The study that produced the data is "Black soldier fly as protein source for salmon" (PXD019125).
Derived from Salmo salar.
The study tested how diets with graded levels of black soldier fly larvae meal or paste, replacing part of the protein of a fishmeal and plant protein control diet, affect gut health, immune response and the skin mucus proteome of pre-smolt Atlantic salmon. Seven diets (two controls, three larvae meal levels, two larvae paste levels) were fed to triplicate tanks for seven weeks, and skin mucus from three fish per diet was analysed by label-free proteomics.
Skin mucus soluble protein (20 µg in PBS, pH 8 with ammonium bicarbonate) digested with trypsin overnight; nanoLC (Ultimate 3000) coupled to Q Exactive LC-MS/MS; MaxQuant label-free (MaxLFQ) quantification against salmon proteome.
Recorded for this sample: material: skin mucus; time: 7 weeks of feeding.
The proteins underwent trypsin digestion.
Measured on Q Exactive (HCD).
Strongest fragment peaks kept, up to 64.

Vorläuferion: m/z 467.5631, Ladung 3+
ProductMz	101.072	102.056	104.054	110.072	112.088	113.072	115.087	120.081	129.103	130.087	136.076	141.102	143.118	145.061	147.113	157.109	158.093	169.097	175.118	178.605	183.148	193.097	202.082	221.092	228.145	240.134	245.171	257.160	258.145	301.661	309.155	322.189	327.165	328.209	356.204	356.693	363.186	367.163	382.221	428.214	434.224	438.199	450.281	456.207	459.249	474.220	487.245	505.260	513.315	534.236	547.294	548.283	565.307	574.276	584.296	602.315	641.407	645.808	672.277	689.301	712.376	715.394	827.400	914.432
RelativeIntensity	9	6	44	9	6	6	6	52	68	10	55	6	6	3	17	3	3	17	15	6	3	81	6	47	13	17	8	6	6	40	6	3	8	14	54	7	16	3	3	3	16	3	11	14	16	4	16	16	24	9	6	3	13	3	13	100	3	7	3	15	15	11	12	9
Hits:
  RAQMSDFDRFK, almost certain, 99%
Chemical formula: C60H93N19O18S
Theoretical neutral mass: 1399.6667 Da
Mass error: +0.6 ppm
Intensity explained: 41%
Cleavages seen: 8 of 10
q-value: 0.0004
Peak identities:
- 147.113: y1
- 450.281: y3
- 565.307: y4
- 712.376: y5
- 356.693: y5²⁺
- 827.400: y6
- 914.432: y7
- 228.145: b2
- 356.204: b3
- 178.605: b3²⁺
- 487.245: b4
- 574.276: b5
- 689.301: b6
- 129.103: y1-H2O
- 130.087: y1-NH3
- 547.294: y4-H2O
- 548.283: y4-NH3
- 672.277: b6-NH3
- 328.209: a3
- 459.249: a4
- 101.072: imm. Q
- 104.054: imm. M
- 112.088: imm. R-NH3
- 120.081: imm. F